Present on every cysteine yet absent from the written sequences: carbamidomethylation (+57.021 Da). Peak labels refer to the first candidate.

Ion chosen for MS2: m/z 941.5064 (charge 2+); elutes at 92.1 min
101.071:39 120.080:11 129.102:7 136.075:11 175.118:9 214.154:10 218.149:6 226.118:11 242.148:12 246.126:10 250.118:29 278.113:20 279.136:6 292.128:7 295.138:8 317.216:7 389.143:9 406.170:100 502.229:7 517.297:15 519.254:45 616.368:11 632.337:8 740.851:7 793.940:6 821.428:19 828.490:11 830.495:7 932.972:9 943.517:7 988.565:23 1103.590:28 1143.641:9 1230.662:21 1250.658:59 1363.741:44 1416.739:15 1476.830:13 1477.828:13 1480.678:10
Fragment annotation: 101.071: Q immonium; 120.080: F immonium; 129.102: y1-18; 136.075: Y immonium; 214.154: int(QI-28); 218.149: y2; 242.148: int(QI); 250.118: a2; 278.113: b2; 292.128: int(YQ); 317.216: y3; 389.143: b3-17; 406.170: b3; 502.229: b4-17; 517.297: y5; 519.254: b4; 616.368: y6; 632.337: b5; 793.940: y15-18^2; 830.495: y8; 988.565: y10; 1103.590: y11; 1250.658: y12; 1363.741: y13; 1476.830: y14; 1477.828: y14 iso1
Top hit: NYQIIFDGTTIVAEVAK
Confidence: secure, 99%
Modified residues: none
Theoretical neutral mass: 1880.9884 Da
Error: +5.2 ppm
Backbone bonds with an ion: 11 of 16
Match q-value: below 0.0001
Organism: Marchantia polymorpha
Residues the ladder does not order: N1-Y2, G8-T9, T10-I11, A13-E14, A16-K17

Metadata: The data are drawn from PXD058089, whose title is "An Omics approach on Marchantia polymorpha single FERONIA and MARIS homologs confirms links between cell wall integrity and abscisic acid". Species: Marchantia polymorpha. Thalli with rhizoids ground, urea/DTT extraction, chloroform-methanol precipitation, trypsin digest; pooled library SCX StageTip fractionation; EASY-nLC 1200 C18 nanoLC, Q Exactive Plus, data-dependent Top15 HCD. enzyme=trypsin. Note that the data were acquired on Q Exactive Plus with HCD fragmentation.